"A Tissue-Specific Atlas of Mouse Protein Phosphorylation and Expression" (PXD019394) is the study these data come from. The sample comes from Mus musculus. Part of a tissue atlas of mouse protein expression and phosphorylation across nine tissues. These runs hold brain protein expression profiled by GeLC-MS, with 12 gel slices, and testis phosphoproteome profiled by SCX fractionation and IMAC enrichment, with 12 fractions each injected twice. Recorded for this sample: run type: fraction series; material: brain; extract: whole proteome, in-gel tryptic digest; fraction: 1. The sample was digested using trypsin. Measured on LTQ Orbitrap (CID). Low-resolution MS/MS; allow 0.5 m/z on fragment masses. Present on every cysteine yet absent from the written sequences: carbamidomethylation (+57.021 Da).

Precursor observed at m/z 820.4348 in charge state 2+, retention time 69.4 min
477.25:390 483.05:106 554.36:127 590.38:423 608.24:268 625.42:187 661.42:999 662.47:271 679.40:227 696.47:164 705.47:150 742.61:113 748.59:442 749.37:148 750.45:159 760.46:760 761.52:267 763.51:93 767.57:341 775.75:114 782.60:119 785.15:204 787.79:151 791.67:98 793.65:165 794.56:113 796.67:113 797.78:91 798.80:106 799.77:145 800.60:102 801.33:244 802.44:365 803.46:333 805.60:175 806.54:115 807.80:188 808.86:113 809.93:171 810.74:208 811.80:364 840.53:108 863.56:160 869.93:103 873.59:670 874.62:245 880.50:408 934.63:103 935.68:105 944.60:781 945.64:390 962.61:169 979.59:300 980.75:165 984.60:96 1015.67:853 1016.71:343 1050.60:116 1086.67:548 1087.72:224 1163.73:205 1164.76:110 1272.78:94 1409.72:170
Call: [-17.0265]-QKENAAAALVALACAR
Assignment confidence: 99%
PTMs: cyclisation to pyroglutamate on the N-terminus
Calculated mass: 1638.8512 Da
Error: +2.4 ppm
Share of listed intensity explained: 67%
Bonds covered: 8 of 15
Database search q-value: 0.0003
Protein: HECT domain E3 ubiquitin protein ligase 4 (Hectd4, E9Q2E4)
Organism: Mus musculus
Neutral mass: 1638.855 Da
Peak assignments: 477.25: y4 | 554.36: b5 | 590.38: y5 | 608.24: b6-NH3 | 625.42: b6 | 661.42: y6 | 662.47: y6 iso1 | 679.40: b7-NH3 | 696.47: b7 | 750.45: b8-NH3 | 760.46: y7 | 761.52: y7 iso1 | 767.57: b8 | 811.80: precursor-H2O++ | 863.56: b9-NH3 | 873.59: y8 | 874.62: y8 iso1 | 880.50: b9 | 944.60: y9 | 945.64: y9 iso1 | 962.61: b10-NH3 | 979.59: b10 | 980.75: b10 iso1 | 1015.67: y10 | 1016.71: y10 iso1 | 1050.60: b11 | 1086.67: y11 | 1087.72: y11 iso1 | 1163.73: b12 | 1164.76: b12 iso1